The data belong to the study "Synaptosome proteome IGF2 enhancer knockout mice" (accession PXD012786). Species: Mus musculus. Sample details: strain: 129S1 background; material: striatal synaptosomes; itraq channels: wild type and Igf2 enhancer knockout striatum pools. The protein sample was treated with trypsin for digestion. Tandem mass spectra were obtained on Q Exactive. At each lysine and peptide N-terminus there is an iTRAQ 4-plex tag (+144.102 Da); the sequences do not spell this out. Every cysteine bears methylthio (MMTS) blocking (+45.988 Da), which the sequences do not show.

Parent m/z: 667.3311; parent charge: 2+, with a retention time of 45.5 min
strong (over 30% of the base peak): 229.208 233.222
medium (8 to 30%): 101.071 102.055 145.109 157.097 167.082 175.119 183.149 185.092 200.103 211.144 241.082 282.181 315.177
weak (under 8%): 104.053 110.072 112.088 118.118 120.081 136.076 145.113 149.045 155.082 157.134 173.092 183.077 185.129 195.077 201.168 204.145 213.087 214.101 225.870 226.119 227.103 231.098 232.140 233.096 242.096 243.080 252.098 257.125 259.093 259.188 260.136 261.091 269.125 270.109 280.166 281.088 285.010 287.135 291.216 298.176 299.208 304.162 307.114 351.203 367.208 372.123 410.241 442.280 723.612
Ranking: {"SPLAQMEEER": "90%"}
Formula: C52[13C]3H92N15[15N]O20S
Calculated monoisotopic mass: 1332.6466 Da
Matched intensity: 16%
Bond coverage: 4 of 9
Protein: Septin-7 (Septin7, O55131)
Observed mass: 1332.648 Da
Marked peaks:
mz,ion
101.071,Q immonium
102.055,E immonium
104.053,M immonium
112.088,R-NH3 immonium
145.109,cleaved tag
175.119,y1
204.145,a1
232.140,b1
287.135,y2-NH3
304.162,y2
442.280,b3